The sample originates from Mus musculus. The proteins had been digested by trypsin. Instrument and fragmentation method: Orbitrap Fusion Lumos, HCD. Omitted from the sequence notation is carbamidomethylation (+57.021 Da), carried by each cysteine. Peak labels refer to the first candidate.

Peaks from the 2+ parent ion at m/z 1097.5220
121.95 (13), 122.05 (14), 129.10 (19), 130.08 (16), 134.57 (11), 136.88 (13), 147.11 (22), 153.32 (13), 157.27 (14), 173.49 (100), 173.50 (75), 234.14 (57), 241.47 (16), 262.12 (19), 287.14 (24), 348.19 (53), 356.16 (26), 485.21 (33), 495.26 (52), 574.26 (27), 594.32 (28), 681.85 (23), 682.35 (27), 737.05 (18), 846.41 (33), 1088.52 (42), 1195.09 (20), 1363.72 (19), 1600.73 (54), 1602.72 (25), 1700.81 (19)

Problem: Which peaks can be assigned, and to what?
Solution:
| m/z | ion |
|---|---|
| 147.11 | y1 +K |
| 234.14 | y2 +S |
| 348.19 | y3 +N |
| 495.26 | y4 +F |
| 594.32 | y5 +V |
| 681.85 | y12++ |
| 846.41 | y15++ +AEE |
| 287.14 | b2 +(+42.01)-ML |
| 574.26 | b5 +SEA |
| 1600.73 | b14 |
| 129.10 | y1-H2O |
| 130.08 | y1-NH3 |
| 356.16 | b3-H2O |
| 485.21 | b4-H2O |
| 1088.52 | parent-H2O++ |
| 262.12 | int. FN |
| 682.35 | y12++ M+1 |

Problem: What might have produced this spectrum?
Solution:
1) (+42.01)-MLSEAEEPREVATDVFNSK: confident

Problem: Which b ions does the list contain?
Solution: b2, b5 and b14.

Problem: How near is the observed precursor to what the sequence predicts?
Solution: The mass error is +1.6 ppm, as the calculated m/z is 1097.5203.

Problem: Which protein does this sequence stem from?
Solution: Tumor necrosis factor alpha-induced protein 8 (Tnfaip8, Q921Z5), residues 1 to 19.

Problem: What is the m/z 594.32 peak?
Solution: The signal at m/z 594.32 is annotated y5: the last 5 residues (VFNSK), charge 1+.